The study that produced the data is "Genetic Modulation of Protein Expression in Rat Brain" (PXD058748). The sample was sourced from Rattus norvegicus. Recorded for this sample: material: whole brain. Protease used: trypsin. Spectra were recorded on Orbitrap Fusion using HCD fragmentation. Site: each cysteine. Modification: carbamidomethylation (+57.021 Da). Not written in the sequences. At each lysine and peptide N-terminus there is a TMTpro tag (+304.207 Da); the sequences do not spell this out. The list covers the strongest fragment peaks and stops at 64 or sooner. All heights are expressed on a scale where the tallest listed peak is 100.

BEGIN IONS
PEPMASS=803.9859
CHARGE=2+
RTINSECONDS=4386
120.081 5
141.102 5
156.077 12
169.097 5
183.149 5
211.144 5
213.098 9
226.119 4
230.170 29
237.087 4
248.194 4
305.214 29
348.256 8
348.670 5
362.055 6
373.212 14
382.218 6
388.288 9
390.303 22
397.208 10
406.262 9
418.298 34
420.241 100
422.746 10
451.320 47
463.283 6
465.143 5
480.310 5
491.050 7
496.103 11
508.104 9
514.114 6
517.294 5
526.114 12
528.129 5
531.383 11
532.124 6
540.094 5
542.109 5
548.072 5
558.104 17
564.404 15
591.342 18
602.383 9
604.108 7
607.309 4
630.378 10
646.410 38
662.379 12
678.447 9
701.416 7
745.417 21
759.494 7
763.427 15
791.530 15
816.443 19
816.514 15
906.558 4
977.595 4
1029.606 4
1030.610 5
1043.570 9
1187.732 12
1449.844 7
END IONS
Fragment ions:
451.320 → y1 +K
564.404 → y2 +I
678.447 → y3 +N
791.530 → y4 +L
906.558 → y5 +D
977.595 → y6 +A
1187.732 → y8 +PL
420.241 → b1 +D
517.294 → b2 +P
630.378 → b3 +L
701.416 → b4 +A
816.443 → b5 +D
1043.570 → b7 +LN
602.383 → a3
397.208 → int. PLAD
305.214 → cleaved tag
Peptide call: DPLADLNIK
Estimated confidence: very strong, 99%
Formula: C60[13C]14H125N13[15N]4O21; Calculated mass: 1605.9587 Da; Intensity explained: 39%; Cleavages seen: 8 of 8; Species: Rattus norvegicus; Observed mass: 1605.957 Da; Order not fixed by the main ion series: none